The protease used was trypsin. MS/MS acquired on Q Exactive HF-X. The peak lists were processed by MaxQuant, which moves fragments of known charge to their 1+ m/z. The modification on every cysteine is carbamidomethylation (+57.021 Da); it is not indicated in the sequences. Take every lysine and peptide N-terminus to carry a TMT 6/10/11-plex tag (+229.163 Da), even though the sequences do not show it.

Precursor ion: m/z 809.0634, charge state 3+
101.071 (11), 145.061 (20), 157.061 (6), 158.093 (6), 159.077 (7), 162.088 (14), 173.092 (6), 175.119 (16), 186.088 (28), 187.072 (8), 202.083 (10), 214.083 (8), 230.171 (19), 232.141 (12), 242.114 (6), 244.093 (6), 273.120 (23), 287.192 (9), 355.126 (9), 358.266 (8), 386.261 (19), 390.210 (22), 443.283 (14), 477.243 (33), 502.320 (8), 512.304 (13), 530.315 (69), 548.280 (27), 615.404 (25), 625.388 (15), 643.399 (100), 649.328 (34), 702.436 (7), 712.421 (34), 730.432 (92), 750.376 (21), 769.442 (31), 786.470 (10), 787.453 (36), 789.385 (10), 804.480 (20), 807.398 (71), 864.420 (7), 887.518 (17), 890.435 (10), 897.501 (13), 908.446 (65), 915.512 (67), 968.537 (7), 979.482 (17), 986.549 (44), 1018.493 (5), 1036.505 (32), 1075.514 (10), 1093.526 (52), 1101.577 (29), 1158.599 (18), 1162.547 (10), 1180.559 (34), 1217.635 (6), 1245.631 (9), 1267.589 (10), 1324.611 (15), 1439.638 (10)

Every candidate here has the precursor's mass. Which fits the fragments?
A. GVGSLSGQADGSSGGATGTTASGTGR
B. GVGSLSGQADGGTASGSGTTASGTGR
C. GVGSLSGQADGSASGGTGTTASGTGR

Best fit: A
A count of matched b and y ions gives 28 for A, 22 for B and 25 for C.

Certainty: 0.99
Fragment ions: 101.071 imm. Q, 145.061 GS internal, 158.093 y1-NH3, 159.077 TG internal, 173.092 AT internal, 175.119 y1, 186.088 GQ internal, 187.072 AD internal, 202.083 SGG internal, 230.171 whole tag, 232.141 y2, 244.093 ADG internal, 273.120 SGQ internal, 287.192 b1, 358.266 a2, 386.261 b2, 390.210 y4, 443.283 b3, 477.243 y5, 502.320 a4, 512.304 b4-H2O, 530.315 b4, 548.280 y6, 615.404 a5, 625.388 b5-H2O, 643.399 b5, 649.328 y7, 702.436 a6, 712.421 b6-H2O, 730.432 b6, 750.376 y8, 769.442 b7-H2O, 787.453 b7, 789.385 y9-H2O, 807.398 y9, 887.518 a8, 890.435 y10-H2O, 897.501 b8-H2O, 908.446 y10, 915.512 b8, 968.537 b9-H2O, 979.482 y11, 986.549 b9, 1018.493 y12-H2O, 1036.505 y12, 1075.514 y13-H2O, 1093.526 y13, 1101.577 b10, 1158.599 b11, 1162.547 y14-H2O, 1180.559 y14, 1217.635 a12, 1245.631 b12, 1267.589 y15, 1324.611 y16, 1439.638 y17